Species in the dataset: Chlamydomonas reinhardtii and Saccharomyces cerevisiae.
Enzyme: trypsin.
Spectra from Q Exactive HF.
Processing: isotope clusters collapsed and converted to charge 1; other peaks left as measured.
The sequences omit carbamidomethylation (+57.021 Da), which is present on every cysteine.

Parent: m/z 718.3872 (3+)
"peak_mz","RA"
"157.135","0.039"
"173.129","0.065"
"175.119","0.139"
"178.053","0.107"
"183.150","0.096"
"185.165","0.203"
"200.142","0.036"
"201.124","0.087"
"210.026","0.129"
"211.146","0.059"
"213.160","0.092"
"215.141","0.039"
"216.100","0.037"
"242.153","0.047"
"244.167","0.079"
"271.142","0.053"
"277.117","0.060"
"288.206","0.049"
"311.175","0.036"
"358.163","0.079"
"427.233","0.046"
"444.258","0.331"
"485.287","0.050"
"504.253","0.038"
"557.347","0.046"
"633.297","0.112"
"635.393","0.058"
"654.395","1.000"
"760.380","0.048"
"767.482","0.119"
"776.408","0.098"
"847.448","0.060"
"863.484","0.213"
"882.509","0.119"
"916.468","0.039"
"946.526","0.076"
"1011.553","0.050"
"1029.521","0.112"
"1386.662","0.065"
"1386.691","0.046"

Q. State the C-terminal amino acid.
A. Arginine, R.

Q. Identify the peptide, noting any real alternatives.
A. ISQETQKVDLEDLPLPATR, 99%

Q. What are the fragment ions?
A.
* 654.395 = y6
* 444.258 = y4
* 175.119 = y1
* 882.509 = y8
* 767.482 = y7
* 1029.521 = b9
* 183.150 = internal LP-CO
* 201.124 = b2
* 358.163 = internal DLE
* 173.129 = a2
* 1386.662 = b12
* 211.146 = internal LP
* 1011.553 = y9
* 427.233 = y4-NH3
* 557.347 = y5
* 216.100 = internal SQ
* 311.175 = b3-H2O

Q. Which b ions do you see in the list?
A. b2, b9 and b12.